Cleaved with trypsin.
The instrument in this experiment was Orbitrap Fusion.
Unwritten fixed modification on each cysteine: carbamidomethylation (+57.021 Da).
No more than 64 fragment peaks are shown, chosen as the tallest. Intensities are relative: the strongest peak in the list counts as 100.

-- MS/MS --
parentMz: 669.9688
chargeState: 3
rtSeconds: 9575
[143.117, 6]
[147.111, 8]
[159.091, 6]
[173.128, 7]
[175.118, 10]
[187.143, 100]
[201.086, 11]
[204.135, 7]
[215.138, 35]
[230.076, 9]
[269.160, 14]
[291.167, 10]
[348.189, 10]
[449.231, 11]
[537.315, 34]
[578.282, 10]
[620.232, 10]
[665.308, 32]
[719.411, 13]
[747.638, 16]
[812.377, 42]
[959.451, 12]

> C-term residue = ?
The residue is lysine (K).

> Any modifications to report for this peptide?
No, none.

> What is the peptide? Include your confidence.
TIGGGDDAFNTFFSETGSGK (secure, 99%)

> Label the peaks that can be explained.
y1 = 147.111 | a2 = 187.143 | y2 = 204.135 | b2 = 215.138 | internal-GGD = 230.076 | y3 = 291.167 | y4 = 348.189 | y5 = 449.231 | y6 = 578.282 | y7 = 665.308 | y8 = 812.377 | y9 = 959.451